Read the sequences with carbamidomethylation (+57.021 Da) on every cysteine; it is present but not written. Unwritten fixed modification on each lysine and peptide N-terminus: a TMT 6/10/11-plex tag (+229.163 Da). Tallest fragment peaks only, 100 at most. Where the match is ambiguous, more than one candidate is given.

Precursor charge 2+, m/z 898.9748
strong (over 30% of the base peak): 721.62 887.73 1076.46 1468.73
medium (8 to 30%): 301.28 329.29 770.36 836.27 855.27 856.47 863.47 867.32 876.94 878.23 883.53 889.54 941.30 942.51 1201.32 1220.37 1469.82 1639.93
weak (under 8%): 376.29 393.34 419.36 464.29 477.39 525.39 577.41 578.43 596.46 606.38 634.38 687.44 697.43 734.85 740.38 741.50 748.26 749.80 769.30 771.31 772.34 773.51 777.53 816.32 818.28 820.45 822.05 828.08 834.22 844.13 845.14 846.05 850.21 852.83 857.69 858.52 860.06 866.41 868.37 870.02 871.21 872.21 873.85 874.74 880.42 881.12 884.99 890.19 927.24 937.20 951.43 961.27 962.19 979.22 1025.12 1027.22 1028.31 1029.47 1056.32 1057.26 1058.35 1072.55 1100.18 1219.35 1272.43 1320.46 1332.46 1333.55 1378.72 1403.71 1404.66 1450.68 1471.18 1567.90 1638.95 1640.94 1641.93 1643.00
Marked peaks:
y5+	634.38
y6+	721.62
y7+	836.27
y8+	937.20
y10+	1201.32
y11+	1272.43
y13+	1468.73
b1+	329.29
b3+	525.39
b4+	596.46
b5+	697.43
b8+	1076.46
b11+	1378.72
y7-H2O+	818.28
y13-H2O+	1450.68
a1+	301.28
p-H2O++	889.54
y13+ iso1	1469.82
Call: VPVATYTN(+0.98)SSQPFR - 0.99
PTMs: deamidation on N8
Chemical formula: C78[13C]4H126N19[15N]O25
Calculated monoisotopic mass: 1795.9308 Da
Precursor mass error: +2.4 ppm
Matched intensity: 44%
Bonds covered: 9 of 13
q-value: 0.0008
Taxon: Homo sapiens
Neutral mass: 1795.935 Da
Residues the ladder does not order: P2-V3, S10-Q11, P12-R14

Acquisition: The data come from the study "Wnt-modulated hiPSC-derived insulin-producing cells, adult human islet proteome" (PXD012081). The analysed material came from Homo sapiens. Sample details: run type: fraction series; material: hiPSC-derived pancreatic endocrine cells and adult pancreatic islets (mixed in TMT pool); extract: basic pH reversed-phase peptide fraction. Enzyme used for proteolysis: trypsin. The instrument was Orbitrap Fusion, and the fragmentation method was CID. Fragments were measured at unit resolution, so match them within 0.5 m/z.